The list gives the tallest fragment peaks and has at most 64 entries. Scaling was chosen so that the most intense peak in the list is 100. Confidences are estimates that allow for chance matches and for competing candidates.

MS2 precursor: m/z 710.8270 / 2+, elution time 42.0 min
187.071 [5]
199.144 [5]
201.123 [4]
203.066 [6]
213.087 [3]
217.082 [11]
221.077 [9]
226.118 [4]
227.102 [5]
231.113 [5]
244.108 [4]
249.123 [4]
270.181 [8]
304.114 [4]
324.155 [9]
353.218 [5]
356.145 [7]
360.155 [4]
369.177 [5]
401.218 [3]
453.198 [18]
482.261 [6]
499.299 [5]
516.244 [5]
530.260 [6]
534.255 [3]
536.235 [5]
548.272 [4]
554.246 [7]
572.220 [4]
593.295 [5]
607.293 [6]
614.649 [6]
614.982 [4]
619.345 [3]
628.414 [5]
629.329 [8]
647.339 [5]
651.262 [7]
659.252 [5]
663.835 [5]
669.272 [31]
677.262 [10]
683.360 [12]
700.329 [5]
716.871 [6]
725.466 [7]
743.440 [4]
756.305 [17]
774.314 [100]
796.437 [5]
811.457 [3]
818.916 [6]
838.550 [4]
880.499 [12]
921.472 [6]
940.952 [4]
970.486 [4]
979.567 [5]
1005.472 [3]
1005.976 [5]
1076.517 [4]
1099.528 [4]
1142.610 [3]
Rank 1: VGIFTEPPEETDS
ID confidence: 99%
Could also be: -
Mods: none | Error: -0.8 ppm | Matched intensity: 53% | Cleavages seen: 6 of 12 | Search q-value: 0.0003 | From protein: Protein ORM1 (CTHT_0050890, G0SD86) | Species: Chaetomium thermophilum | Residues the ladder does not order: V1-I3, F4-E6, P8-E9, D12-S13
Annotation: 774.314 (y7) | 669.272 (PPEETD internal) | 453.198 (EPPE internal) | 756.305 (y7-H2O) | 677.262 (y6) | 324.155 (EPP internal) | 221.077 (y2) | 629.329 (b6-H2O) | 270.181 (b3) | 554.246 (PPEET internal) | 356.145 (PEE internal) | 203.066 (y2-H2O) | 647.339 (b6) | 659.252 (y6-H2O) | 572.220 (PEETD internal) | 970.486 (b9) | 304.114 (y3-H2O) | 1099.528 (b10) | 619.345 (a6)

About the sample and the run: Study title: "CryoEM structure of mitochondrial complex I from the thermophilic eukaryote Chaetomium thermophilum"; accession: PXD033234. Organism: Thermochaetoides thermophila. Sample details: material: purified mitochondrial complex I. Peptides were generated by digestion with trypsin. Acquired on Orbitrap Fusion Lumos with HCD.